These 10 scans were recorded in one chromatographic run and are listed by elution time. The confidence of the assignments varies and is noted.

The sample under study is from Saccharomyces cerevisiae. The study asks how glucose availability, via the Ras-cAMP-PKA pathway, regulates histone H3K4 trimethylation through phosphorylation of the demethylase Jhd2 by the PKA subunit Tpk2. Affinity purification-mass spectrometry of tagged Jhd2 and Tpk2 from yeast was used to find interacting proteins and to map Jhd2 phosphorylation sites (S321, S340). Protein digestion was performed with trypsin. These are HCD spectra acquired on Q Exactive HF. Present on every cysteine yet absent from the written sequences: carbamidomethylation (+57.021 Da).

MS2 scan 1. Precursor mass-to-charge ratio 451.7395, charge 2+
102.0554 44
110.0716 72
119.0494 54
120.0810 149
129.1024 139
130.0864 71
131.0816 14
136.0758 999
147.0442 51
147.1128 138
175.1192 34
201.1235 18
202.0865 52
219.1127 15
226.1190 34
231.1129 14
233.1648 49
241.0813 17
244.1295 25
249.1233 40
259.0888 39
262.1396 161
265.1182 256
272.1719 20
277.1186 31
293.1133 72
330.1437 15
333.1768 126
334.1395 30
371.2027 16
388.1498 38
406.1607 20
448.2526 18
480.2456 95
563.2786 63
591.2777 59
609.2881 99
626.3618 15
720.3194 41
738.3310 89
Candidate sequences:
- HGFELATK (prob. 35%)
Ions assigned: 102.0554: immonium E, 110.0716: immonium H, 120.0810: immonium F, 129.1024: y(1)-H2O, 130.0864: y(1)-NH3, 147.1128: y(1)
Further peaks fit a co-eluting peptide: YEEFADK (2+), giving 262.1396: y(2), 293.1133: b(2), 333.1768: y(3), 480.2456: y(4), 609.2881: y(5), 738.3310: y(6)

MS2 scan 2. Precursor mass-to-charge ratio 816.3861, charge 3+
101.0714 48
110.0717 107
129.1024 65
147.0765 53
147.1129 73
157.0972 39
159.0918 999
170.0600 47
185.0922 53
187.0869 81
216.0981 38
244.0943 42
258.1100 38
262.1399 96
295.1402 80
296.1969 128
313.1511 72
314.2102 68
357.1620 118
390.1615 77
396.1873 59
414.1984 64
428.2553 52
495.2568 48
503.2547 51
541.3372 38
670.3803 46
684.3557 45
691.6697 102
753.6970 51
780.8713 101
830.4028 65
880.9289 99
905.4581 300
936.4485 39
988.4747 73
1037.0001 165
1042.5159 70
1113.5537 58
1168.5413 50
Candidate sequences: no peptide assigned

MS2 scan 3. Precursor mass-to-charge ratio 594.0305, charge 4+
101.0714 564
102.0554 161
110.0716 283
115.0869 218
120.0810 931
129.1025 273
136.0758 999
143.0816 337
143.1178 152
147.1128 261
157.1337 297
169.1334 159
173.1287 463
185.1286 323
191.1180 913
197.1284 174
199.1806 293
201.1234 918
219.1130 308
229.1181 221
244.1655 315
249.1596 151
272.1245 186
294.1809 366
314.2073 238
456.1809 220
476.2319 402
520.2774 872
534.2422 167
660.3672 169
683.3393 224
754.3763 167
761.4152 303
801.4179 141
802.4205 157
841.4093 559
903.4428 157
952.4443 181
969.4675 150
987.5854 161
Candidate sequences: unassigned

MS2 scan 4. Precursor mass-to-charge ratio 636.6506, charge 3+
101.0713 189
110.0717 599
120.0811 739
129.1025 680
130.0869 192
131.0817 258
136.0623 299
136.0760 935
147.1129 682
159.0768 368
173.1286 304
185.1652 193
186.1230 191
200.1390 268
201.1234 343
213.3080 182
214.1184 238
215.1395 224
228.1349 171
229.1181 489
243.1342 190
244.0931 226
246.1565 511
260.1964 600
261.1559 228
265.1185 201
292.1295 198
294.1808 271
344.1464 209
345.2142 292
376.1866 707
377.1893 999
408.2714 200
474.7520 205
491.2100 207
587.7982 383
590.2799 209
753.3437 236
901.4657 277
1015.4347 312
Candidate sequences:
- YETVHYLTPEAQTDIK (prob. 60%)
Ions assigned: 101.0713: immonium Q, 110.0717: immonium H, 129.1025: y(1)-H2O, 130.0869: y(1)-NH3, 136.0760: immonium Y, 147.1129: y(1), 260.1964: y(2), 265.1185: a(2), 901.4657: y(8)

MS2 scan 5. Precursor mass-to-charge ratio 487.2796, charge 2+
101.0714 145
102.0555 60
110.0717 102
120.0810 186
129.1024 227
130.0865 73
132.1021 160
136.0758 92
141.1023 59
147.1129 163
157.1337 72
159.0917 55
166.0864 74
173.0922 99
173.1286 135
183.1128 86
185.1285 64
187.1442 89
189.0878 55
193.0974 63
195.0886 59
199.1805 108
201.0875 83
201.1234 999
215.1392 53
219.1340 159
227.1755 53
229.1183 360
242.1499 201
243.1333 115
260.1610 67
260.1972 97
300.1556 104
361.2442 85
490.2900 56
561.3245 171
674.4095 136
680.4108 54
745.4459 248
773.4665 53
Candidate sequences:
- DLALAETLK (prob. 98%)
Modifications: none
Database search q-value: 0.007
Ions assigned: 102.0555: immonium E, 129.1024: y(1)-H2O, 130.0865: y(1)-NH3, 147.1129: y(1), 157.1337: int LA-CO, 173.0922: int AE-CO, 185.1285: int LA, 187.1442: int TL-CO, 201.0875: int AE, 201.1234: a(2), 215.1392: int TL, 229.1183: b(2), 260.1972: y(2), 300.1556: b(3), 361.2442: y(3), 490.2900: y(4), 561.3245: y(5), 674.4095: y(6), 745.4459: y(7)

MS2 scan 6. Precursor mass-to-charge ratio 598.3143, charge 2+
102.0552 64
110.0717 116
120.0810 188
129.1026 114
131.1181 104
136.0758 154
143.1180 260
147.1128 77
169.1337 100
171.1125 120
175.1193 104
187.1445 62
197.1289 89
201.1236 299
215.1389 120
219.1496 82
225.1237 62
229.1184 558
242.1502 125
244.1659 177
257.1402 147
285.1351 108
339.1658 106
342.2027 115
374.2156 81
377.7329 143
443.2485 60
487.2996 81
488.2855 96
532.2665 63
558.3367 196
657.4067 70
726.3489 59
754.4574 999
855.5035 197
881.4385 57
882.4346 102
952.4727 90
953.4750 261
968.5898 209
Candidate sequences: no reliable match

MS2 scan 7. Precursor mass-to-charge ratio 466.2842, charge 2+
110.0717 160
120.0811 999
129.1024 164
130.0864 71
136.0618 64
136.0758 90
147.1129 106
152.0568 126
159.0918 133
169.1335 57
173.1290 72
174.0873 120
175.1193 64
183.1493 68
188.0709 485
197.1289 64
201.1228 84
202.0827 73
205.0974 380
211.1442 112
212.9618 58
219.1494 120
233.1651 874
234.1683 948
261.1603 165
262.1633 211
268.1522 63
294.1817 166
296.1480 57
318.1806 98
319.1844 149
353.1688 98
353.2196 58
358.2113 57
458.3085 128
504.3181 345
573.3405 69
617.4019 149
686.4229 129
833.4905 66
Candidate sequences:
- NSLKQTIK (prob. 55%)
Ions assigned: 129.1024: y(1)-H2O, 130.0864: y(1)-NH3, 147.1129: y(1), 174.0873: a(2), 202.0827: b(2), 617.4019: y(5)

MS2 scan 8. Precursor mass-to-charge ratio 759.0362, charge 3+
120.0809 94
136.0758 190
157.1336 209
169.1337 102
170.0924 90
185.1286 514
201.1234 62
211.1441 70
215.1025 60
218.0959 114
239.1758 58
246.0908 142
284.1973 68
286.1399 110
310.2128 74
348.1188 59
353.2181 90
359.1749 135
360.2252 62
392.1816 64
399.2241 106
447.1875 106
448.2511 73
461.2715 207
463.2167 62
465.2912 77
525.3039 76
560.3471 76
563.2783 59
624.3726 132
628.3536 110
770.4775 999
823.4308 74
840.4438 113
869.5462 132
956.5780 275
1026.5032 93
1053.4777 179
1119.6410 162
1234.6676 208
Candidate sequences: no peptide assigned
Several fragments fit a peptide of similar m/z: LAVDYSVPLVTNVK (2+), giving 185.1286: b(2), 284.1973: b(3), 360.2252: y(3), 399.2241: b(4), 461.2715: y(4), 770.4775: y(7), 869.5462: y(8), 956.5780: y(9), 1119.6410: y(10), 1234.6676: y(11)

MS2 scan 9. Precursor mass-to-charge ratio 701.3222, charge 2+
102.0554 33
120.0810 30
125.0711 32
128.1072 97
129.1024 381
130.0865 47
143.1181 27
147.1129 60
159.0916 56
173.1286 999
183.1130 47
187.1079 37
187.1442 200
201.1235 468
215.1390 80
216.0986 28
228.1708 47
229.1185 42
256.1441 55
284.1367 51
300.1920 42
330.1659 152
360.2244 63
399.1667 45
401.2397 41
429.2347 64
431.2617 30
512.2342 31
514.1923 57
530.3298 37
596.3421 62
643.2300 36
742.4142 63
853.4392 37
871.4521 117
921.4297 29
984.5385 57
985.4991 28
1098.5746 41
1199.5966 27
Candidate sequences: unassigned

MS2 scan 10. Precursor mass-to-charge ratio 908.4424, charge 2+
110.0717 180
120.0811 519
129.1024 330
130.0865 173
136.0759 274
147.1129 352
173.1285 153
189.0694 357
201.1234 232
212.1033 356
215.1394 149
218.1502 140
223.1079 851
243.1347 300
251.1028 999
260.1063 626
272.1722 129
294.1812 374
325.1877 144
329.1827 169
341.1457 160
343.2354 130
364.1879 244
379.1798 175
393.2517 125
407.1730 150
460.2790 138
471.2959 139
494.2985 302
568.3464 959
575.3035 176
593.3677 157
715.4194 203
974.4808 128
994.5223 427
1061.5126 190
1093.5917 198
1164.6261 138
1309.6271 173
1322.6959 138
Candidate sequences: unassigned